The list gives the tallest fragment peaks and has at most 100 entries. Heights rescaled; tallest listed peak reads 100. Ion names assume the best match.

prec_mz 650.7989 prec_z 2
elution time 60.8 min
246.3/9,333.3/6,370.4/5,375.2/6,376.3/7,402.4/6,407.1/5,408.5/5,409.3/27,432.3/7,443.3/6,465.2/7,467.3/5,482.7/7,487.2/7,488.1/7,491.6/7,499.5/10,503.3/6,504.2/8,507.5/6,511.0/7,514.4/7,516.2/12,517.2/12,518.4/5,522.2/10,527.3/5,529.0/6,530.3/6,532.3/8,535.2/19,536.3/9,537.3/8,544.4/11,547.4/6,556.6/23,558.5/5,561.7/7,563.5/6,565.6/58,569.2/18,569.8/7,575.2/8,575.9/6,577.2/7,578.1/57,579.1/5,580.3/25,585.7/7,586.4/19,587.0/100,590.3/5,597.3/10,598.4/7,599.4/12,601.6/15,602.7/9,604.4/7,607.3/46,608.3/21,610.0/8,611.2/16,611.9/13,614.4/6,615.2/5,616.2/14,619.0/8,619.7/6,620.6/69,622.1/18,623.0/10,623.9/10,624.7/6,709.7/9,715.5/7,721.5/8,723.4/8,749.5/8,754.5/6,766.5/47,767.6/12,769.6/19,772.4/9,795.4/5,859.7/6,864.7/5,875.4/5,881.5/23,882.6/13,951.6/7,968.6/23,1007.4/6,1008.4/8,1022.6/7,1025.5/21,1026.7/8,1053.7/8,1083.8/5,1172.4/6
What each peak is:
- 246.3: y2
- 333.3: b4
- 409.3: y3
- 517.2: b6-H2O
- 518.4: b6-H2O isotope
- 535.2: b6
- 578.1: y10-H2O^2
- 580.3: y4
- 587.0: y10^2
- 749.5: y6-NH3
- 766.5: y6
- 767.6: y6 isotope
- 875.4: b9-NH3
- 881.5: y7
- 882.6: y7 isotope
- 968.6: y8
- 1025.5: y9
- 1172.4: y10
Assignment: GAFGSDGEK(+43.01)YAR
Confidence: 0.90
Chemical formula: C55H81N17O20
Monoisotopic mass: 1299.5844 Da
Precursor error: -0.9 ppm
Order taken from the database: G1-A2, G7-E8, A11-R12

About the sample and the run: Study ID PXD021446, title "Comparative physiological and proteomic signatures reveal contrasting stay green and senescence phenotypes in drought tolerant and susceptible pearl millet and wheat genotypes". Organisms in this study: Triticum aestivum and [Pennisetum] glaucum subsp. monodii. Proteins were cut into peptides with trypsin. Precursors were fragmented using CID; instrument: LTQ Orbitrap Elite. MS2 resolution: low (0.5 m/z tolerance).